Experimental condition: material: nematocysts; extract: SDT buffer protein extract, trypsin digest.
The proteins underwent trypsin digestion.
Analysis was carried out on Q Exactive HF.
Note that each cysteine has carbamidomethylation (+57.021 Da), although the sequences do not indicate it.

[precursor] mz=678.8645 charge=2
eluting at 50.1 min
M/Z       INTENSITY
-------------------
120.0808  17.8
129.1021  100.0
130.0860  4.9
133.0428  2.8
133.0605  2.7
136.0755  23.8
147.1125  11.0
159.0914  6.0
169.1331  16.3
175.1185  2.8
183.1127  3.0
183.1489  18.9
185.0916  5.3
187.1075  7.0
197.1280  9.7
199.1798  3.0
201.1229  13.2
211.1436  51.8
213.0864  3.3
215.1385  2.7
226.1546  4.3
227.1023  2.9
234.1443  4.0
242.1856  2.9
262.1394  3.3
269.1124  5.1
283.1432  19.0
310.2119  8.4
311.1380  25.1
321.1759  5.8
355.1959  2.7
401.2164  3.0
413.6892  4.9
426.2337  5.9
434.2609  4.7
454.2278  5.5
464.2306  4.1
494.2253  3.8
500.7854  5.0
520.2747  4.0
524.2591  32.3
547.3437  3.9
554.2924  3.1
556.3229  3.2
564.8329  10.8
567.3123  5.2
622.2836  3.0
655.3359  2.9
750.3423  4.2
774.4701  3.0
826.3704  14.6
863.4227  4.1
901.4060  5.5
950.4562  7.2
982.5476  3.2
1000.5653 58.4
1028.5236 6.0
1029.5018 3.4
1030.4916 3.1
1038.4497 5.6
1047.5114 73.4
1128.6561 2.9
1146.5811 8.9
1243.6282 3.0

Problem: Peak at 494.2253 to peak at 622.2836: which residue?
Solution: The gap is 128.0583, which matches glutamine (Q), residue mass 128.0586.

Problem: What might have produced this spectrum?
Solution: LPVPSLQQTMDK, high, 99%

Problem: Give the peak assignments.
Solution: y1-18 129.1021, y1-17 130.0860, y1 147.1125, a2 183.1489, b2 211.1436, y2 262.1394, b3 310.2119, internal-PSLQ 426.2337, y4 494.2253, y9^2 524.2591, internal-PSLQQ 554.2924, y5 622.2836, internal-PSLQQT 655.3359, y6 750.3423, y7 863.4227, y8 950.4562, y9-18 1029.5018, y9-17 1030.4916, y9 1047.5114, y10 1146.5811, y11 1243.6282

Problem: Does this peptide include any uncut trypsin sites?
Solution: The peptide contains none.

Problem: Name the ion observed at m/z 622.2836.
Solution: The signal at m/z 622.2836 corresponds to y5, namely the last 5 residues (QTMDK), charge 1+.

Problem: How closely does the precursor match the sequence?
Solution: The mass error is +1.9 ppm, as the calculated m/z is 678.8632.

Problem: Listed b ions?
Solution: b2 and b3.